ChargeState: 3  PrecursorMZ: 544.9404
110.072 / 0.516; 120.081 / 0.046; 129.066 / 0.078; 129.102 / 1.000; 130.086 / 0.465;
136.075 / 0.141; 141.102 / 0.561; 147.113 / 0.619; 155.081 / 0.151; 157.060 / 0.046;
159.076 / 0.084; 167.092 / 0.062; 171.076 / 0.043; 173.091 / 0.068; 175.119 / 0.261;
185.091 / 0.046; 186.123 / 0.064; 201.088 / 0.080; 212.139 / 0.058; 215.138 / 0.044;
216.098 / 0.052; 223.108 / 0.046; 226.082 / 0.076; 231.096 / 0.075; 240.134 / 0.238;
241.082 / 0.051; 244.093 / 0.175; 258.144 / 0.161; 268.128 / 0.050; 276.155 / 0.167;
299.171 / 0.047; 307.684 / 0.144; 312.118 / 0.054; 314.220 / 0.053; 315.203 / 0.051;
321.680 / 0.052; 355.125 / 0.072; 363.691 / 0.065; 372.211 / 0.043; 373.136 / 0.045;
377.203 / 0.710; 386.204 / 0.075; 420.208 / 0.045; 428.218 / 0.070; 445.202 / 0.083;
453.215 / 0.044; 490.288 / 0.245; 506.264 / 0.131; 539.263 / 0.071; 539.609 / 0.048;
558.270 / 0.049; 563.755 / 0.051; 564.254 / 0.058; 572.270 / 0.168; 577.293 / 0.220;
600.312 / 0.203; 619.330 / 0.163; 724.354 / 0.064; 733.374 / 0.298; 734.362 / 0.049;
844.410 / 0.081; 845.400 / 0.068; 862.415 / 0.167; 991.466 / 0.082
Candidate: [Carbamidomethyl]-KKQEAEENEITEK - 75% / K[Carbamidomethyl]KQEAEENEITEK - 15%
Protein: Ubiquitin carboxyl-terminal hydrolase 8 (USP8, P40818)
Location: 505-517
Marked peaks, taking the likeliest candidate: 147.113 = y1; 276.155 = y2; 377.203 = y3; 490.288 = y4; 619.330 = y5; 733.374 = y6; 862.415 = y7; 991.466 = y8; 724.354 = y12++; 186.123 = b1; 314.220 = b2; 321.680 = b5++; 386.204 = b6++; 572.270 = b9++; 129.102 = y1-H2O; 130.086 = y1-NH3; 258.144 = y2-H2O; 844.410 = y7-H2O; 845.400 = y7-NH3; 563.755 = b9-NH3++; 539.263 = p-NH3+++; 173.091 = int. EA-CO; 201.088 = int. EA; 215.138 = int. IT; 216.098 = int. EN-CO; 226.082 = int. EN-H2O; 231.096 = int. TE; 244.093 = int. EN; 355.125 = int. EEN-H2O; 373.136 = int. EEN; 564.254 = b9-NH3++ 13C

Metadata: Sample species: Homo sapiens. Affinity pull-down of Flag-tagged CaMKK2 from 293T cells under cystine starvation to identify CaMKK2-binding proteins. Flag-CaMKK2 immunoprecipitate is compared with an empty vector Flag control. Conditions of this sample: strain: HEK293T; material: cells; genotype: overexpression of Flag-CaMKK2; treatment: pull-down with bait Flag-CaMKK2; extract: anti-Flag immunoprecipitate. Enzyme: trypsin. For these measurements the instrument was Q Exactive and fragmentation was done by HCD.